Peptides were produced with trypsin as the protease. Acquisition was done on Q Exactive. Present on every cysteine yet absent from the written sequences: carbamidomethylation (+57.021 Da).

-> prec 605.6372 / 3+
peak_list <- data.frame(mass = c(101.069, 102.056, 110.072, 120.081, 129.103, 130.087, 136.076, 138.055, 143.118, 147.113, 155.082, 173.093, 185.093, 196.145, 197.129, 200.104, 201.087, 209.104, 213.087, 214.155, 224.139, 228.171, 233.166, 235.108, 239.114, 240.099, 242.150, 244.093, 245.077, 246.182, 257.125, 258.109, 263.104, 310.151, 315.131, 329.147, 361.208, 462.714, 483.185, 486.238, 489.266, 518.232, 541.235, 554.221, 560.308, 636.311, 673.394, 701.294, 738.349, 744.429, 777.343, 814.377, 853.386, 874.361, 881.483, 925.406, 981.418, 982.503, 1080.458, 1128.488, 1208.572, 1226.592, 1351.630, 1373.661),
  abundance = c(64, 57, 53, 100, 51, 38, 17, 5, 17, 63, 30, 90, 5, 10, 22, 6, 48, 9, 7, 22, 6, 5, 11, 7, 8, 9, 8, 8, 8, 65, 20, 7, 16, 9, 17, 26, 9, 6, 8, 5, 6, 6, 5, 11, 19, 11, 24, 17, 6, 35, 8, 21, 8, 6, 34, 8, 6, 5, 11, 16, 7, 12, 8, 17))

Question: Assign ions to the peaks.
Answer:
ion	m/z
y1 +K	147.11
y2 +V	246.18
y3 +D	361.21
y4 +Q	489.27
y5 +A	560.31
y6 +L	673.39
y7 +A	744.43
y8 +H	881.48
y11 +DET	1226.59
y12 +F	1373.66
b2 +AE	201.09
b3 +Q	329.15
y1-18	129.10
y1-17	130.09
y2-18	228.17
y11-18	1208.57
a2	173.09
internal AQ	200.10
internal HA	209.10
internal QL-28	214.16
internal FD-28	235.11
internal TH	239.11
internal EQ-18	240.10
internal QL	242.15
internal QD	244.09
internal DE	245.08
internal EQ	258.11
internal FD	263.10
internal THA	310.15
internal AQD	315.13
internal DETH	483.19
E immonium	102.06
H immonium	110.07
F immonium	120.08

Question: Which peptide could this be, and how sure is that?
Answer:
* AEQLFDETHALAQDVK | firm

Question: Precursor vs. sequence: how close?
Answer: Taking 605.6355 as the calculated m/z, the error equals +2.8 ppm.

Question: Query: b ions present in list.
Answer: b2 and b3.